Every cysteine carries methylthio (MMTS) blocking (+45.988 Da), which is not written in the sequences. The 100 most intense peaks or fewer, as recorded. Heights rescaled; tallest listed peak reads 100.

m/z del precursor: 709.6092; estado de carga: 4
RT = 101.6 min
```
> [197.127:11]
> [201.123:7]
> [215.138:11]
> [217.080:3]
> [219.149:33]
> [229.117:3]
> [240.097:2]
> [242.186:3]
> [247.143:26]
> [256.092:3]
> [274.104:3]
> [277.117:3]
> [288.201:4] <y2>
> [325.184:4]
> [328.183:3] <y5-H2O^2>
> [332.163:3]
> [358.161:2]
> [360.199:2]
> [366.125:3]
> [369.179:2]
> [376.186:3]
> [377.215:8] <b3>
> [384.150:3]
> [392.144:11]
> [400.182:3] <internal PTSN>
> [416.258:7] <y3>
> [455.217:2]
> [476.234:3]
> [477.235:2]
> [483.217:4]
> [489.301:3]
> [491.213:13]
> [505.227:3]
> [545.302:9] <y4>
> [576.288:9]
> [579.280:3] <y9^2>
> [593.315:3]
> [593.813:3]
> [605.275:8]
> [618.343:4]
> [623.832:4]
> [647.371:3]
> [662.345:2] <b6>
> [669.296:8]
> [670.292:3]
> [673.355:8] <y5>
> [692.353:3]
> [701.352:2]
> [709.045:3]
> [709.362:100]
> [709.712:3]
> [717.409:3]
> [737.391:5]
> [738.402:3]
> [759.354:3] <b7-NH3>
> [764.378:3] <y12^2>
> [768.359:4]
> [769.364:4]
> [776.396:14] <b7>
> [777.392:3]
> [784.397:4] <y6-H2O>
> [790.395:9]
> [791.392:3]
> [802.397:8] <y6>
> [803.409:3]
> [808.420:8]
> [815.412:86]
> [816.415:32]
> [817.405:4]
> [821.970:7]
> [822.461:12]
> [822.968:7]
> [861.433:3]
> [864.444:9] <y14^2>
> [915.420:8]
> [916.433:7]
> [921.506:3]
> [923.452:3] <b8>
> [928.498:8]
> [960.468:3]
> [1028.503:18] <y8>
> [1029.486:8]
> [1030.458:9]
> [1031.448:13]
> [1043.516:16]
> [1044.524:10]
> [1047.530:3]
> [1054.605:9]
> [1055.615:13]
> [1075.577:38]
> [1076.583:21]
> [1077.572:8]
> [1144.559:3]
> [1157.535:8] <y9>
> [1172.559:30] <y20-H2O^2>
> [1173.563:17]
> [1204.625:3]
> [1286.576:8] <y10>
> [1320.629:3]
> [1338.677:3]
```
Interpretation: KFTPTSNFGQSIIKEEPEEQEQLR
Confidence: 0.99
Modified residues: none
Theoretical neutral mass: 2834.4087 Da
Precursor mass error: -0.3 ppm
Matched intensity: 18%
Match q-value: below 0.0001
Protein: EH domain-containing and endocytosis protein 1 (EDE1, P34216)
Position in protein: 485-508

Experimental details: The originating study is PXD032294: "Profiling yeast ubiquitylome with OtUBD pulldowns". The sample was sourced from Saccharomyces cerevisiae. Proteolysis was carried out with trypsin. The instrument used was Q Exactive.